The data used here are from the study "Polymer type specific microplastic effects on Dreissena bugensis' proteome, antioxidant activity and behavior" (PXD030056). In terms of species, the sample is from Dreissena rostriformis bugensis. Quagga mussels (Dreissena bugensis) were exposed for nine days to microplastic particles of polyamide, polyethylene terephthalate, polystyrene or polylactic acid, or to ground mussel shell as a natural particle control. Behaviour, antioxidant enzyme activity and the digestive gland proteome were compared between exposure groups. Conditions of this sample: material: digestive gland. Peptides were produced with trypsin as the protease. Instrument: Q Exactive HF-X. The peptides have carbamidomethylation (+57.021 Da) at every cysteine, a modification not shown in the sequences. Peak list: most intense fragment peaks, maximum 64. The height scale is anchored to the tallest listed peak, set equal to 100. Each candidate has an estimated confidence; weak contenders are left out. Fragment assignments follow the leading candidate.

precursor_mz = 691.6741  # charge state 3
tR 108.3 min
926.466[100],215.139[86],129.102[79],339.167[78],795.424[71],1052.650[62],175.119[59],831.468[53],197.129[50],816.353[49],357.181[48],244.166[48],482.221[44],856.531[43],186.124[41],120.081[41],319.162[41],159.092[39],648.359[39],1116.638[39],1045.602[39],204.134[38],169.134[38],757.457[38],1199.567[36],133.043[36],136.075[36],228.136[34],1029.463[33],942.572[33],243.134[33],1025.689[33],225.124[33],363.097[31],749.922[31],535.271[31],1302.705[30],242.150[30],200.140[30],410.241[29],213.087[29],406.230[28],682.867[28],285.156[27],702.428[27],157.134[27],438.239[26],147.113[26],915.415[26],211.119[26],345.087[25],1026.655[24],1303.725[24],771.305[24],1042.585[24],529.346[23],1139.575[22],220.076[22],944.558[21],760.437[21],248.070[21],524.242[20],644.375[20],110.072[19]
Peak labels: y1 +R 175.119, y6 760.437, y7 +A 831.468, y8 +L 944.558, y9 +T 1045.602, y10 +A 1116.638, y11 +W 1302.705, y13^2 +PV 749.922, b2 +CS 248.070, b3 +D 363.097, b7 771.305, y3-17^2 200.140, b3-18 345.087, a1 133.043, a2 220.076, imm. W 159.092
Best match: CSDPDPVWATLAQESIKR
Estimated confidence: almost certain
Modified residues: only the fixed ones; Molecular formula: C89H141N25O30S; Monoisotopic mass: 2071.9997 Da; Precursor mass error: +0.4 ppm; Matched intensity: 22%; Backbone bonds with an ion: 10 of 17; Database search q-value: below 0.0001; Protein: FAD dependent oxidoreductase domain-containing protein (DPMN_115864, A0A9D4KN95); Residues: 59-76; Neutral mass: 2072.000 Da; Order not shown by the fragments: C1-S2, P4-D5, P6-V7, Q13-K17
Apparently also in the isolation window: ELNVMFIETSAK, charge 2, m/z 691.35; its peaks: y1 147.113, b2 243.134, y4 406.230, y5 535.271, y6 648.359, y7 795.424, y8 926.466, y10 1139.575